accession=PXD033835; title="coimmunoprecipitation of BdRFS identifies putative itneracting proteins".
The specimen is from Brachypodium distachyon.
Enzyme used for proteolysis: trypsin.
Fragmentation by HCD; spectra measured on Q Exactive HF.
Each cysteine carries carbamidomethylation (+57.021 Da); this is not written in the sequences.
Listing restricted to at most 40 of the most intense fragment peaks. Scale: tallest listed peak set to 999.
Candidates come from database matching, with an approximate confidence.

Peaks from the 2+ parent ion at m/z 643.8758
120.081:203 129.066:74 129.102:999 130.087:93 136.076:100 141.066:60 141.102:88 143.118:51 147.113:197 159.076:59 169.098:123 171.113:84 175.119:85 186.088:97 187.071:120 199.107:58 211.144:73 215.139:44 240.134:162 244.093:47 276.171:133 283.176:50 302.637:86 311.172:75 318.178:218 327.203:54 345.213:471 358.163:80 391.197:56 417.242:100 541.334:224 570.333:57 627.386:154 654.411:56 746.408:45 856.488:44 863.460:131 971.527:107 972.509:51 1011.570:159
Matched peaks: 120.081 is Imm-F, 129.102 is y1-H2O, 130.087 is y1-NH3, 147.113 is y1, 276.171 is b2, 327.203 is y3-H2O, 345.213 is y3, 358.163 is internal-DEI, 391.197 is b3, 541.334 is y5, 570.333 is y10(2+), 654.411 is y6, 746.408 is b6, 1011.570 is y9
Best hit: FKDEIIPVPTK
Reliability: 99%
Modified residues: none
Monoisotopic mass: 1285.7282 Da
Cleavages seen: 7 of 10
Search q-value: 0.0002
From protein: acetyl-CoA C-acyltransferase (LOC100834503, I1IDX9)
Protein's organism: Brachypodium distachyon
Precursor neutral mass: 1285.737 Da
Residues whose order the peaks leave open: E4-I5, P7-V8, P9-T10